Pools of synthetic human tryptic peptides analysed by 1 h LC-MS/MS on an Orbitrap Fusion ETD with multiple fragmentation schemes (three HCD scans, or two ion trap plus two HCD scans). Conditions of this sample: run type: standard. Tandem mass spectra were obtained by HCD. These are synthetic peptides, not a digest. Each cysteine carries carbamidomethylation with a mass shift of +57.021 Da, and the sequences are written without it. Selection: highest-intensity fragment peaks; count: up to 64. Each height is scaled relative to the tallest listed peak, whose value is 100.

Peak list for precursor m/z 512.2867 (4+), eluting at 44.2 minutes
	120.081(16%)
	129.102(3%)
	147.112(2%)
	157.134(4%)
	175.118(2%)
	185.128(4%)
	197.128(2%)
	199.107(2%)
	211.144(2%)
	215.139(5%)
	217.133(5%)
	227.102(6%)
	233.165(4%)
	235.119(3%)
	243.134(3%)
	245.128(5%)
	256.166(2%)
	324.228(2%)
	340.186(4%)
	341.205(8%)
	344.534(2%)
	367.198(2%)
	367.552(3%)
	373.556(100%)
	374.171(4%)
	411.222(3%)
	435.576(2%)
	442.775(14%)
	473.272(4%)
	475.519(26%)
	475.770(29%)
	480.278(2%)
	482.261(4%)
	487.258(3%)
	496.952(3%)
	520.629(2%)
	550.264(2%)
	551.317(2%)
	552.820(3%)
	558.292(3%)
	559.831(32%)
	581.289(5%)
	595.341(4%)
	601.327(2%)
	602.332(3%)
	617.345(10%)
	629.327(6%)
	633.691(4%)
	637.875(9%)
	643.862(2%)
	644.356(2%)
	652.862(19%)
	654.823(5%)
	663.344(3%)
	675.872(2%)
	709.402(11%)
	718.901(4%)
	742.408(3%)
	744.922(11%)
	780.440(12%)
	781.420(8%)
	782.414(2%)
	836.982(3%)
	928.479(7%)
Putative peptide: FPELAALADPHAQLLQRR (prob. 0.99)
Mods: none; Precursor error: +0.3 ppm; Share of listed intensity explained: 84%; Neutral mass: 2045.118 Da
Fragment ions:
y1	175.118
y7²⁺	442.775
y8³⁺	341.205
y9²⁺	559.831
y9³⁺	373.556
y10²⁺	617.345
y11²⁺	652.862
y11³⁺	435.576
y12²⁺	709.402
y12³⁺	473.272
y13²⁺	744.922
y13³⁺	496.952
y14²⁺	780.440
y14³⁺	520.629
y15²⁺	836.982
y17³⁺	633.691
y17⁴⁺	475.519
b2	245.128
b3	374.171
b4	487.258
b5	558.292
b6	629.327
b7	742.408
b9	928.479
y9-NH3²⁺	551.317
y11-H2O²⁺	643.862
a2	217.133
int(LA-CO)	157.134
int(LA)	185.128
int(PE-CO)	199.107
int(EL-CO)	215.139
int(PE)	227.102
int(PH)	235.119
int(EL)	243.134
int(LAA)	256.166
int(PEL)	340.186
int(PELA)	411.222
int(PELAA)	482.261
int(PELAAL)	595.341
Imm-F	120.081
y17⁴⁺+i	475.770